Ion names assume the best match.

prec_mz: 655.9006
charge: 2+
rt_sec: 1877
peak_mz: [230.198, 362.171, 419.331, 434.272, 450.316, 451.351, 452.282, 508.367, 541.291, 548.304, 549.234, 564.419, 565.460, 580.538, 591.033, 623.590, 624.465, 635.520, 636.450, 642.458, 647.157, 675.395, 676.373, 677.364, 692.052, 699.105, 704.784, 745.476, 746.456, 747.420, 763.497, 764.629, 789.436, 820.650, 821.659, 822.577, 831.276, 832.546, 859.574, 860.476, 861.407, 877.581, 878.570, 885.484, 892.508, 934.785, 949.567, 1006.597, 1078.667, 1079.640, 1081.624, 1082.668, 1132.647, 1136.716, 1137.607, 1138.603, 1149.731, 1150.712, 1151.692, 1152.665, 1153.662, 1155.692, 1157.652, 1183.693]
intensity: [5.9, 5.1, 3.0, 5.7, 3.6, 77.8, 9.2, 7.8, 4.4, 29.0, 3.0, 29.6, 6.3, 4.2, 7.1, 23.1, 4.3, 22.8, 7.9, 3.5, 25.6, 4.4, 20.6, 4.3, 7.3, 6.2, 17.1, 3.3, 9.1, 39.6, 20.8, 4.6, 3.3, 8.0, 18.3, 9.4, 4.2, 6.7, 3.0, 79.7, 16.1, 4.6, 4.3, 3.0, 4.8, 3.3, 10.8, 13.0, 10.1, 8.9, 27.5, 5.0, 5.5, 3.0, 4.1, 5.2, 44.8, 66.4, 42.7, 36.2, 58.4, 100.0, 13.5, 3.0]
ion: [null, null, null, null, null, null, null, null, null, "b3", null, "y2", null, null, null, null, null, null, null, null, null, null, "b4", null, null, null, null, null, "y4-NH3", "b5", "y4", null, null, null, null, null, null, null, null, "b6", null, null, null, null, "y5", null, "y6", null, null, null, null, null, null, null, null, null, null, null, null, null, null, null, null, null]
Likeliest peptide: (+304.21)-GGEQAIK(+304.21) (confidence 0.85)
Modifications: a TMTpro tag on the N-terminus and a TMTpro tag on K7
Chemical formula: C45[13C]14H101N11[15N]4O17
Error: +1.2 ppm
Share of listed intensity explained: 23%

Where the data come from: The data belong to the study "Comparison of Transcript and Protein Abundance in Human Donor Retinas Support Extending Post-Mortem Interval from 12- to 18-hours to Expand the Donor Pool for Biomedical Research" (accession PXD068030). The origin of the sample is Homo sapiens. The sample was digested using trypsin. Precursors were fragmented using CID; instrument: Orbitrap Eclipse.